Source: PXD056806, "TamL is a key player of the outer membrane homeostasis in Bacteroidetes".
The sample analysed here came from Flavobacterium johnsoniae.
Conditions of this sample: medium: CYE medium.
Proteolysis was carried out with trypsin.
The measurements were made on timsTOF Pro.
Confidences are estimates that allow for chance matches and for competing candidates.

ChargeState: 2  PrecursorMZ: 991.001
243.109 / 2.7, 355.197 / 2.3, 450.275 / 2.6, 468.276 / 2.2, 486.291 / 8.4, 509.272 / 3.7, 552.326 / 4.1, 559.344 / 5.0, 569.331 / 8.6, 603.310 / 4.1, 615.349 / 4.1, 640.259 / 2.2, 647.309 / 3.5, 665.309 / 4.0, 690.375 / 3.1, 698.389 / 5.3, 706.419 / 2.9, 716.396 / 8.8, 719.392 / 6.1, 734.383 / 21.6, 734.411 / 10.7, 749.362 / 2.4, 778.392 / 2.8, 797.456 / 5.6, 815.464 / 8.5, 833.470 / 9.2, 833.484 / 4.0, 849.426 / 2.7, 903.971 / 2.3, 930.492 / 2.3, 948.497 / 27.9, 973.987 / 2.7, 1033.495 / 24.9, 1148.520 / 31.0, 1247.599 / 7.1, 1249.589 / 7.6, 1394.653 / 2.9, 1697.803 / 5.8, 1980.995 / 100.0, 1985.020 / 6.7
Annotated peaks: 509.272 -> y4, 734.383 -> y6 +PQ, 1033.495 -> y9 +PSD, 1148.520 -> y10 +D, 1394.653 -> y12 +FV, 1697.803 -> y15 +TTT, 486.291 -> b5, 734.411 -> b7 +TF, 833.470 -> b8 +V, 948.497 -> b9 +D, 1247.599 -> b12 +PSD, 468.276 -> b5-H2O, 569.331 -> b6-H2O, 716.396 -> b7-H2O, 815.464 -> b8-H2O, 930.492 -> b9-H2O, 1980.995 -> precursor, 243.109 -> int(QN)
Candidate: LGITTTFVDPSDPQNFTK
Estimated confidence: 98%
Other candidates: none in contention
Mods: none
Intensity explained: 77%
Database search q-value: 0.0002
Precursor neutral mass: 1979.987 Da